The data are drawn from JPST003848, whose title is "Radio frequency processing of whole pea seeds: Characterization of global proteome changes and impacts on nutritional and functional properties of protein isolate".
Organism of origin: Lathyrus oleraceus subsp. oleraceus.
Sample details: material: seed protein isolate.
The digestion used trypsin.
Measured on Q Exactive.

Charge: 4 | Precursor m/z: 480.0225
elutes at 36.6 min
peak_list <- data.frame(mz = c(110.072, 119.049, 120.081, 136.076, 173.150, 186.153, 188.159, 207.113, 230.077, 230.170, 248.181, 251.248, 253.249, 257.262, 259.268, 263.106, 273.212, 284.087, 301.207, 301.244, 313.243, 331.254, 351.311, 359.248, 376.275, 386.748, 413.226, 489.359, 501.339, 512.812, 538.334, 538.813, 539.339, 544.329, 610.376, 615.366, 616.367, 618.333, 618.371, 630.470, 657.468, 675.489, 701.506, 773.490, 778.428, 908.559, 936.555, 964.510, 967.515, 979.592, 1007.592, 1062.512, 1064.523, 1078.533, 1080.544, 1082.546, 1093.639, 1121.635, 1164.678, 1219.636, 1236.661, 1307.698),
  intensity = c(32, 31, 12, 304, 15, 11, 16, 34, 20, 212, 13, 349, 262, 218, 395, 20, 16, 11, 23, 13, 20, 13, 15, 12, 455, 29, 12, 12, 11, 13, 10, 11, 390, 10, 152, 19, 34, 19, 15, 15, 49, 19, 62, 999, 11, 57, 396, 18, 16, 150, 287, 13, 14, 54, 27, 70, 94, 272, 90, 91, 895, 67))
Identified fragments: 136.076 = imm. Y, 230.077 = int. ND, 230.170 = whole tag, 273.212 = a1, 301.207 = b1, 359.248 = y1-NH3, 376.275 = y1, 539.339 = y2, 610.376 = y3, 630.470 = a2, 773.490 = b3, 778.428 = y5-H2O, 908.559 = a4, 936.555 = b4, 979.592 = a5, 1007.592 = b5, 1093.639 = a6, 1121.635 = b6, 1219.636 = b7-NH3, 1236.661 = b7, 1307.698 = b8
Peptide: (tmt)-AK(tmt)DYANDAAYK(tmt)
Confidence: very high, 99%
Monoisotopic mass: 1916.0612 Da | Precursor mass error: -0.2 ppm | Intensity explained: 70% | Bond coverage: 9 of 10 | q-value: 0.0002 | Protein: Uncharacterized protein (KIW84_040763, A0A9D5AKI1) | Order not fixed by the main ion series: K2-D3